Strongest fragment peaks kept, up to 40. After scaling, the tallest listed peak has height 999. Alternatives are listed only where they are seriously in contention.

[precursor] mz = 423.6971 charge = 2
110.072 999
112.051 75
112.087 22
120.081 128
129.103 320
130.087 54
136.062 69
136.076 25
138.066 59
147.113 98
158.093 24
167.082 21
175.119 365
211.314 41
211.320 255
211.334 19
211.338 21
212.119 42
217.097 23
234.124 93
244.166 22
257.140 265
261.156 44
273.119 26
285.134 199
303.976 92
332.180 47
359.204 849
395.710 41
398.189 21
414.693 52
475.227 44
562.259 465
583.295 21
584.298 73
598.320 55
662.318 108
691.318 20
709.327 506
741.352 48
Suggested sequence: HFSNADR
Match probability: 95%
Elemental formula: C35H51N13O12
Mass error: +1.9 ppm
Matched intensity: 54%
Backbone bonds with an ion: 4 of 6
From protein: Chromodomain-helicase-DNA-binding protein 2 (Chd2, E9PZM4)
Organism: Mus musculus
Identified fragments: y1 +R at 175.12, y4 +NAD at 475.23, y5 +S at 562.26, y6 +F at 709.33, b2 +HF at 285.13, y1-NH3 at 158.09, y2-NH3 at 273.12, y6-H2O at 691.32, a2 at 257.14, p-H2O 2+ at 414.69, imm. H at 110.07, imm. R-NH3 at 112.09, imm. F at 120.08

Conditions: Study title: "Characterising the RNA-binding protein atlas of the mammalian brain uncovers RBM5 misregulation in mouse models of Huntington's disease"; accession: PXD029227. Organism: Mus musculus. Proteins were subjected to digestion with trypsin. Fragmentation method: HCD.